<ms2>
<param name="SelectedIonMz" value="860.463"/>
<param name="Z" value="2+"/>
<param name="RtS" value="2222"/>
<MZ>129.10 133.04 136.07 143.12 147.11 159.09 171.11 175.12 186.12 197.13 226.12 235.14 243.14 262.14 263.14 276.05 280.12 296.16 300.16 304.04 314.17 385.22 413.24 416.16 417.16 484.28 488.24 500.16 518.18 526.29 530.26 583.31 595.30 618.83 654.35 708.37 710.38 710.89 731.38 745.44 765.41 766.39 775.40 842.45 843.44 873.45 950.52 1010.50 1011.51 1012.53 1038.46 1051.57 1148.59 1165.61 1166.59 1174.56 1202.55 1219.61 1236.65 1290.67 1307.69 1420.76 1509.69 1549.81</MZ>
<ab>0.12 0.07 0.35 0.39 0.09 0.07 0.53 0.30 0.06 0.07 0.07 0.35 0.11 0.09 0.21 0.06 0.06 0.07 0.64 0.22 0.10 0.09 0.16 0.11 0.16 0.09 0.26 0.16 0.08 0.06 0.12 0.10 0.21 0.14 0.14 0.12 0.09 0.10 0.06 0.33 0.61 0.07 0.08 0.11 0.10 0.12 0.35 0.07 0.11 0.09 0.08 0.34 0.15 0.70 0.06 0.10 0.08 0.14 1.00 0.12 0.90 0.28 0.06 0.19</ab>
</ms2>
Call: AVELAANTK[Carbamidomethyl]GIC[Carbamidomethyl]FIR [fairly confident, 90%]
Modified residues: carbamidomethylation on K9 and carbamidomethylation on C12
Formula: C75H126N22O22S
Intensity explained: 64%
Bond coverage: 11 of 14
From protein: Transketolase (Tkt, P40142)
Residues: 457-471
Measured neutral mass: 1718.911 Da
Ion assignments:
y(1) 175.12
y(4) 595.30
y(5) 708.37
y(6) 765.41
y(7) 950.52
y(8) 1051.57
y(8)²⁺ 526.29
y(9) 1165.61
y(9)²⁺ 583.31
y(10) 1236.65
y(10)²⁺ 618.83
y(11) 1307.69
y(11)²⁺ 654.35
y(12) 1420.76
y(12)²⁺ 710.89
y(13) 1549.81
y(13)²⁺ 775.40
b(2) 171.11
b(3) 300.16
b(4) 413.24
b(5) 484.28
b(10) 1012.53
y(9)-NH3 1148.59
y(10)-NH3 1219.61
y(11)-NH3 1290.67
a(2) 143.12
imm C(cam) 133.04

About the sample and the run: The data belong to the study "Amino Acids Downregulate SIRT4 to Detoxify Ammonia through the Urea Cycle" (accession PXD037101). The specimen is from Mus musculus. Experimental condition: material: liver; extract: carbamyl-lysine peptide immunoenrichment. The peptides come from proteins digested with trypsin. Measured on Orbitrap Fusion Lumos (HCD).